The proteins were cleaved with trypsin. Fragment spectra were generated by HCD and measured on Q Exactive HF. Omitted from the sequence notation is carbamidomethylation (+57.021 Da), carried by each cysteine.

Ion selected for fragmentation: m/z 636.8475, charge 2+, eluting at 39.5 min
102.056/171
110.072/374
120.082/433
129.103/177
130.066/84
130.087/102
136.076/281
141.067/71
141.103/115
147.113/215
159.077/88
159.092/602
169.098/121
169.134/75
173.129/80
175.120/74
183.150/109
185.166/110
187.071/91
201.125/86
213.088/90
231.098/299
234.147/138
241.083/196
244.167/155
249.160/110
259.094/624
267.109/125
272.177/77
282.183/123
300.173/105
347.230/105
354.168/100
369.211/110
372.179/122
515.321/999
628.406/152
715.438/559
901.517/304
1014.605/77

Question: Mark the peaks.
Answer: 147.11: y1 +K | 234.15: y2 +S | 347.23: y3 +L | 515.32: y5 +PA | 628.41: y6 +I | 715.44: y7 +S | 901.52: y8 +W | 1014.61: y9 +L | 259.09: b2 +EE | 372.18: b3 +L | 129.10: y1-H2O | 130.09: y1-NH3 | 249.16: y5-H2O++ | 241.08: b2-H2O | 354.17: b3-H2O | 102.06: a1 | 231.10: a2 | 141.10: int(PA-CO) | 169.10: int(PA) | 173.13: int(SI-CO) | 201.13: int(SI) | 272.18: int(LW-CO) | 282.18: int(IPA) | 300.17: int(LW) | 159.09: immonium W

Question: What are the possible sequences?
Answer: EELWSIPALSK
Estimated probability: 0.99

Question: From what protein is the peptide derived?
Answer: Apolipoprotein B receptor (APOBR, A0A9L0TJI5), residues 503 to 513.

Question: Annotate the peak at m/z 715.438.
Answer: Ion y7 is the peak at m/z 715.438: the last 7 residues (SIPALSK), charge 1+.

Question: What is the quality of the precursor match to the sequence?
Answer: A theoretical m/z of 636.8454 puts the error at +3.4 ppm.

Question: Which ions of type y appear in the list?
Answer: y1, y2, y3, y5, y6, y7, y8 and y9.